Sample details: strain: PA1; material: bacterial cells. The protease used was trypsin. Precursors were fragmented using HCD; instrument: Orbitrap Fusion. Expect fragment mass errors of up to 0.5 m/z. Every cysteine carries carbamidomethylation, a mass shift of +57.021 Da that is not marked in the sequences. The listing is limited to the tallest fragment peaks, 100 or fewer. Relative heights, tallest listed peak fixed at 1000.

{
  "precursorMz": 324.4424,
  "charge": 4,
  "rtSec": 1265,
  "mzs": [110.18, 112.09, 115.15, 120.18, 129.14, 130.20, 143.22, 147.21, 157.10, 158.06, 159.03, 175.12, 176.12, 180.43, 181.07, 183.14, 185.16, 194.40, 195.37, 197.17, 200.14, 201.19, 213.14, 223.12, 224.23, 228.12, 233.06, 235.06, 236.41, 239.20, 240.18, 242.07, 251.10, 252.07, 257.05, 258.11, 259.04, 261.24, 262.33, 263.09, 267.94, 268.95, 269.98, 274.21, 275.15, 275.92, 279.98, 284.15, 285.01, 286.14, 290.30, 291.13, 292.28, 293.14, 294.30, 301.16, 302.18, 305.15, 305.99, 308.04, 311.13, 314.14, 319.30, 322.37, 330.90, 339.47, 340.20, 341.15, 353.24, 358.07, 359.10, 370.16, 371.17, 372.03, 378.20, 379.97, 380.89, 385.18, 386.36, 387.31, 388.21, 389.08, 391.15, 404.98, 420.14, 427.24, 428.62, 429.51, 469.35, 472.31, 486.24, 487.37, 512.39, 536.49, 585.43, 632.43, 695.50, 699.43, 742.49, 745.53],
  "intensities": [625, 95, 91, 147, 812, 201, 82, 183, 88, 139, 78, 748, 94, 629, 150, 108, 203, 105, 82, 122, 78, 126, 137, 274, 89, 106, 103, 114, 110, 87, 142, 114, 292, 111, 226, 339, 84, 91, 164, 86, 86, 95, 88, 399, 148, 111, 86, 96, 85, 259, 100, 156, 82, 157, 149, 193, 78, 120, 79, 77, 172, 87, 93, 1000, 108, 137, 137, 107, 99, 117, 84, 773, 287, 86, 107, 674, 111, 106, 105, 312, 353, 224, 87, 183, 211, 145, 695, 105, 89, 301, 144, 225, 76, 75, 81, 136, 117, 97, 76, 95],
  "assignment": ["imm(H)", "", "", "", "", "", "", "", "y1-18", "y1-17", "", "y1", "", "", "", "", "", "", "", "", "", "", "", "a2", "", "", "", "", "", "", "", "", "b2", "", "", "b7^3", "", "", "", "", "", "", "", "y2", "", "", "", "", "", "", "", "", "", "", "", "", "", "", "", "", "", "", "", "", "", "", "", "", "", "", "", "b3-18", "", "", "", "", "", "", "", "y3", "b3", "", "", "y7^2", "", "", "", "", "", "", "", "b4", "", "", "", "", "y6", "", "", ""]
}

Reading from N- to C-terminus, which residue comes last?
Arginine, symbol R.

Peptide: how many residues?
11 residues long.

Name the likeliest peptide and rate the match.
HLHVLGNHLVR (99%)